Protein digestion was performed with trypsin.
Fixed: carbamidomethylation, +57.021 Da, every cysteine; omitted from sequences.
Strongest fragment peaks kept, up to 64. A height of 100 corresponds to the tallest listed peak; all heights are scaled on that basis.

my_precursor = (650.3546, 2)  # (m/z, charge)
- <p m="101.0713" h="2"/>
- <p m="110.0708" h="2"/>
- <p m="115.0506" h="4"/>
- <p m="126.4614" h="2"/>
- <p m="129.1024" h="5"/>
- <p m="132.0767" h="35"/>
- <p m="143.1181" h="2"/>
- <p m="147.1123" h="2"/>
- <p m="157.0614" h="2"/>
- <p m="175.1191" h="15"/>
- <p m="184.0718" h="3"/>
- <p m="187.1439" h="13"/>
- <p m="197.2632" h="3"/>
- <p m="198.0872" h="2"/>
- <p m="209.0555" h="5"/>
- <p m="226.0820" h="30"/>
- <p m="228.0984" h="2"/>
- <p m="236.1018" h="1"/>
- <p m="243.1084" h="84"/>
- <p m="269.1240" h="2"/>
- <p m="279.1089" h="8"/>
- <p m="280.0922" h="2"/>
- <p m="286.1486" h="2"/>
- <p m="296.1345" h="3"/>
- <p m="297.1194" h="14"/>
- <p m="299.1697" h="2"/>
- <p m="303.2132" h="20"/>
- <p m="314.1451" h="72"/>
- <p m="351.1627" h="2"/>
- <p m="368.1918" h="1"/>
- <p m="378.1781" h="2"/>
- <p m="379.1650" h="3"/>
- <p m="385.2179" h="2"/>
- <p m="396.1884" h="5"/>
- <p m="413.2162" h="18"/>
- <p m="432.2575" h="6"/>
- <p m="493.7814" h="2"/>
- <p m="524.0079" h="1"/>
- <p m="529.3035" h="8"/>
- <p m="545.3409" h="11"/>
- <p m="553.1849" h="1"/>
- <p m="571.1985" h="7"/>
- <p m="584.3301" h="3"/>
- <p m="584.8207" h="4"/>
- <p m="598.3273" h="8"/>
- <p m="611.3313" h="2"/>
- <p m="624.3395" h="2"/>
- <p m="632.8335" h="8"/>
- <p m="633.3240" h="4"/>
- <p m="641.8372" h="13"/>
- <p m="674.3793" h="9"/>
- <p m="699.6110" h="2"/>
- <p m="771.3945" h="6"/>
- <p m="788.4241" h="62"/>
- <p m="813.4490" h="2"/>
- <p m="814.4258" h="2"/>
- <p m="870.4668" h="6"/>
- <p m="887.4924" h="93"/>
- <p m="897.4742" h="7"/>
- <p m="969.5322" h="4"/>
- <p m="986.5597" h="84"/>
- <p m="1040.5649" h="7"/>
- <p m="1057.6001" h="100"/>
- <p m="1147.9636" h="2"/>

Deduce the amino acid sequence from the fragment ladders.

The precursor m/z of 650.3546 at charge 2+ translates to a neutral mass of 1298.695 Da.

Starting from water plus a proton (19.018), the y series reads from the C-terminus:
y1 175.1191: +156.1013 = R
y2 303.2132: +128.0941 = K
y3 432.2575: +129.0443 = E
y4 545.3409: +113.0834 = L/I
y5 674.3793: +129.0384 = E
y6 788.4241: +114.0448 = N
y7 887.4924: +99.0683 = V
y8 986.5597: +99.0673 = V
y9 1057.6001: +71.0404 = A
Interval from the last y ion to the full peptide (MH+): 242.10 = tentatively N + Q, order unknown

b series, N-terminal residue first, counted from a proton (1.007):
b2 243.1084: +242.1011 = tentatively N + Q, order unknown
b3 314.1451: +71.0367 = A
b4 413.2162: +99.0711 = V

Sequence with mass gaps: [242.1011 Da]AVVNELEKR. Mass does not tell L from I, so L stands for either.

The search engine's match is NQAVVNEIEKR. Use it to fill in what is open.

Gap 242.1011 -> NQ (242.102)
The whole peptide comes to 1298.694 Da, against 1298.695 measured.

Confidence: 99%
Annotation:
- y9+, 1057.6001
- y7+, 887.4924
- b2+, 243.1084
- y8+, 986.5597
- b3+, 314.1451
- y6+, 788.4241
- b2-NH3+, 226.0820
- y2+, 303.2132
- b4+, 413.2162
- y1+, 175.1191
- b3-NH3+, 297.1194
- p-NH3++, 641.8372
- y4+, 545.3409
- y5+, 674.3793
- y9++, 529.3035
- y9-NH3+, 1040.5649
- y3+, 432.2575
- y6-NH3+, 771.3945
- y7-NH3+, 870.4668
- b4-NH3+, 396.1884
- y10-NH3++, 584.8207
- y8-NH3+, 969.5322
- b3-H2O+, 296.1345
- y10-H2O++, 584.3301
- y8++, 493.7814
- internal-QAV, 299.1697
- a4+, 385.2179
- imm. Q, 101.0713
- a3+, 286.1486